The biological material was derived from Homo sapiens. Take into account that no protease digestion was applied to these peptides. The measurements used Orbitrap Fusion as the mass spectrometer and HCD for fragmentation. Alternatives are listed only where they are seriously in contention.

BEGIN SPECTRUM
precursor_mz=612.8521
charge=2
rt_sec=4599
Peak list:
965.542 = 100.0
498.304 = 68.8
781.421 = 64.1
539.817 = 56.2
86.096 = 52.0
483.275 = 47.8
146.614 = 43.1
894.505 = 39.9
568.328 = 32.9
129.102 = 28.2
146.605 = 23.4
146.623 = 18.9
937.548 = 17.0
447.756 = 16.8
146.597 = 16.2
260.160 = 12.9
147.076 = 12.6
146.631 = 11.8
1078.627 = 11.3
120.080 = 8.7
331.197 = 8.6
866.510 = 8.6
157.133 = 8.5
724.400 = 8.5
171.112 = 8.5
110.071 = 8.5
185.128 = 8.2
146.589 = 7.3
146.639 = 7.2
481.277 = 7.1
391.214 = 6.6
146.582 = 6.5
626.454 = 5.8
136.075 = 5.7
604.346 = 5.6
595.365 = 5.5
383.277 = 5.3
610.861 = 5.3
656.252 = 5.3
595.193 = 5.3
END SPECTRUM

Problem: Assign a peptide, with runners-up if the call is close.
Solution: {"RILDPEGLALGA": 0.99}

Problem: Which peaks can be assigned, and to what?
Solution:
- Imm-L/I, 86.096
- y2, 147.076
- int(LA-CO), 157.133
- int(GL), 171.112
- int(LA), 185.128
- y3, 260.160
- y4, 331.197
- b3, 383.277
- b7^2, 391.214
- b8^2, 447.756
- b4-NH3, 481.277
- b9^2, 483.275
- b4, 498.304
- b10^2, 539.817
- b11^2, 568.328
- b6, 724.400
- b7, 781.421
- a8, 866.510
- b8, 894.505
- a9, 937.548
- b9, 965.542
- b10, 1078.627

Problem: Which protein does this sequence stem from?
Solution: pre-rRNA 2'-O-ribose RNA methyltransferase FTSJ3 (FTSJ3, Q8IY81), residues 661 to 672.

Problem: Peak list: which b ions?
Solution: b3, b4, b6, b7, b8, b9, b10 and b11.

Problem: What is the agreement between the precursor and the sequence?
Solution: The deviation from the calculated m/z of 612.8510 is +1.8 ppm.